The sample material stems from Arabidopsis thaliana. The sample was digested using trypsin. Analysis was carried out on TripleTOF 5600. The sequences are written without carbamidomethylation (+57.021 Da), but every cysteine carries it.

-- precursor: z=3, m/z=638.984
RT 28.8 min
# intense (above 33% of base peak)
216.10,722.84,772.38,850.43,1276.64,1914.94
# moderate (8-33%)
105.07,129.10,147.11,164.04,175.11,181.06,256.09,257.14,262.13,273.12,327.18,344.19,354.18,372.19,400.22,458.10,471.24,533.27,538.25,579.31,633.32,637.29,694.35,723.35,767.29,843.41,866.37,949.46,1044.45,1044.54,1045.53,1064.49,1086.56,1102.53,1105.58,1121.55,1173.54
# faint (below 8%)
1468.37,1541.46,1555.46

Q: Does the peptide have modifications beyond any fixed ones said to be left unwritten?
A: No modifications to list.

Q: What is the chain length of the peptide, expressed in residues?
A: It contains 18 residues.

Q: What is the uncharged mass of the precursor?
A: By the relation M = (m/z − 1.00728) × 3, M is 1913.930 Da.

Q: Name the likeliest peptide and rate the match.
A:
  SQGVVGSQQHDNVGLFDK - 99%

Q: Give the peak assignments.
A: 129.10 y1-H2O | 147.11 y1 | 216.10 b2 | 256.09 b3-NH3 | 262.13 y2 | 273.12 b3 | 344.19 a4 | 354.18 b4-H2O | 372.19 b4 | 579.31 y5 | 633.32 parent-NH3(3+) | 694.35 y12(2+) | 722.84 y13(2+) | 723.35 y13(2+) 13C | 772.38 y14(2+) | 850.43 y16(2+) | 1044.54 y9 | 1914.94 parent